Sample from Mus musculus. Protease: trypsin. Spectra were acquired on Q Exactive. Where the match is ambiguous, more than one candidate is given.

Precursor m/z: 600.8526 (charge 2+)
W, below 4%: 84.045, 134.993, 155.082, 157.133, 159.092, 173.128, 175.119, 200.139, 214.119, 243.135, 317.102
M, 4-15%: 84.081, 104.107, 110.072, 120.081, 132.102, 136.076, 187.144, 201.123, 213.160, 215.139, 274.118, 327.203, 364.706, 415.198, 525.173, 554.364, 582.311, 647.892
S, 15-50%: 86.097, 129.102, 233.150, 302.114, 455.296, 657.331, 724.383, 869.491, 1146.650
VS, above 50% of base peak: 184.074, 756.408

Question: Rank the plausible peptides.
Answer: DWLKNVLVTL
Confidence: very high

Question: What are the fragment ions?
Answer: 84.081: immonium K-NH3, 86.097: immonium L/I, 132.102: y1+, 159.092: immonium W, 173.128: int VT-CO, 201.123: int VT, 213.160: int VL, 214.119: int NV, 215.139: y2-H2O+, 233.150: y2+, 274.118: a2+, 302.114: b2+, 327.203: int NVL, 415.198: b3+, 455.296: int LKNV, 657.331: b5+, 756.408: b6+, 869.491: b7+

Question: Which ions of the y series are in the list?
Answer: y1 and y2.

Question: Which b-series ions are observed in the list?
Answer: b2, b3, b5, b6 and b7.